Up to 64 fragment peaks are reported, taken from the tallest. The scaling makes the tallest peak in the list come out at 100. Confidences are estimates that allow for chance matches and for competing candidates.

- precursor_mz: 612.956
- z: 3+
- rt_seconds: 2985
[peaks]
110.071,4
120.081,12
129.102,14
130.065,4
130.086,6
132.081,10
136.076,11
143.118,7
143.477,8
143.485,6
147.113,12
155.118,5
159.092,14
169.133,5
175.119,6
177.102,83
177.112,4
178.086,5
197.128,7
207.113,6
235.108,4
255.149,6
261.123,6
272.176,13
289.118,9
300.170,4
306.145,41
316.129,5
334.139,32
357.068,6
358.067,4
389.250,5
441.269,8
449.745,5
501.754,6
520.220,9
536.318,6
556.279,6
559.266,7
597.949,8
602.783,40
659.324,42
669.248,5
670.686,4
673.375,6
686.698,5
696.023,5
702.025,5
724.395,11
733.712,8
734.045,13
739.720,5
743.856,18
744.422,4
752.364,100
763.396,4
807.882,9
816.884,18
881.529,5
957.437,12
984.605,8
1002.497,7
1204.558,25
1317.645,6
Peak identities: 110.071 -> immonium H; 120.081 -> immonium F; 129.102 -> y1-H2O; 130.086 -> y1-NH3; 147.113 -> y1; 159.092 -> immonium W; 177.102 -> a1; 272.176 -> internal WL-CO; 300.170 -> internal WL; 306.145 -> a2; 316.129 -> b2-H2O; 334.139 -> b2; 389.250 -> y3; 501.754 -> y8++; 520.220 -> b3; 536.318 -> y4; 559.266 -> y9++; 602.783 -> y10++; 659.324 -> y11++; 673.375 -> y5; 743.856 -> y12-NH3++; 752.364 -> y12++; 807.882 -> y13-H2O++; 816.884 -> y13++; 1002.497 -> y8; 1204.558 -> y10; 1317.645 -> y11
Assignment: [+57.0215]-FEWLSDEEAHFNKK
Confidence in the match: leaning, 65%
Alternatives: FE[+57.0215]WLSDEEAHFNKK, doubtful, 10%; none of these, doubtful, 25%
Positional isomers that this scan does not fully resolve.

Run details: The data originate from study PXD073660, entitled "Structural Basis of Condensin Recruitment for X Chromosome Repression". The material is from Caenorhabditis elegans. The sample: treatment: BS3 cross-linking; dose: 0.5 mM BS3; extract: in-gel trypsin digest of cross-linked bands. The peptides come from proteins digested with trypsin. The spectra were recorded on Orbitrap Ascend.